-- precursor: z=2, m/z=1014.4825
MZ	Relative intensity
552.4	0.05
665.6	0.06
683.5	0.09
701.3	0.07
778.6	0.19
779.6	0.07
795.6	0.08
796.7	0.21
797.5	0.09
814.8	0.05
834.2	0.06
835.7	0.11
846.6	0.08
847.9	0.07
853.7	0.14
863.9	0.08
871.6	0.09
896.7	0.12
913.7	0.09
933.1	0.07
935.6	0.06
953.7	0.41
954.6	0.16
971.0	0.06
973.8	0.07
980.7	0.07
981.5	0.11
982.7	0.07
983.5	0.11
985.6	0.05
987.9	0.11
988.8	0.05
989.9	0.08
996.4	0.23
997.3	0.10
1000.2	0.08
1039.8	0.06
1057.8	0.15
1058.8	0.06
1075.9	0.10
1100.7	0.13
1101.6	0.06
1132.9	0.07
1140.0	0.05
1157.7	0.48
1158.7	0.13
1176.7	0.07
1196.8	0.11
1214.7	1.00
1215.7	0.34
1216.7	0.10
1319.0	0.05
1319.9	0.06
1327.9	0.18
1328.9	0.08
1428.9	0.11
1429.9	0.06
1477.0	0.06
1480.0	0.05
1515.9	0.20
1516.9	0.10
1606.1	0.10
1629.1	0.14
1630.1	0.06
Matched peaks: y4 at 552.4 | b8-H2O at 683.5 | y6-NH3 at 778.6 | y6-NH3 13C at 779.6 | y6 at 795.6 | b9-H2O at 796.7 | b9 at 814.8 | b10-H2O at 853.7 | b10 at 871.6 | y7 at 896.7 | y8-H2O at 935.6 | y8 at 953.7 | y8 13C at 954.6 | b12-H2O at 1057.8 | b12 at 1075.9 | y9 at 1100.7 | y9 13C at 1101.6 | b13 at 1132.9 | y10 at 1157.7 | y10 13C at 1158.7 | y11-H2O at 1196.8 | y11 at 1214.7 | y11 13C at 1215.7 | a15 at 1319.9 | y12 at 1327.9 | y12 13C at 1328.9 | y13 at 1428.9 | y13 13C at 1429.9 | b16 at 1477.0 | y14 at 1515.9 | y14 13C at 1516.9 | b17 at 1606.1 | y15 at 1629.1 | y15 13C at 1630.1
Top candidate: GATAVISTIGGFGTNEEM(ox)EK, almost certain, 99%
Modified residues: oxidation on M18
Elemental formula: C85H138N22O33S
Intensity explained: 69%
Backbone bonds with an ion: 12 of 19
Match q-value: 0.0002
Observed mass: 2026.950 Da
Residues the ladder does not order: G1-V5, N15-E16, M18-K20

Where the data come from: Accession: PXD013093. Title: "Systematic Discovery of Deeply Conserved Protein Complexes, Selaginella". Source organism: Selaginella moellendorffii. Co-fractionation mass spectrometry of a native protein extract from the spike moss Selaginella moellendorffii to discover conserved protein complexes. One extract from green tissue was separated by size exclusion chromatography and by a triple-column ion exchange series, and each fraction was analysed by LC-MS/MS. Digestion of the proteins employed trypsin. Acquisition was done on Orbitrap Fusion Lumos. Low-resolution MS/MS; allow 0.5 m/z on fragment masses.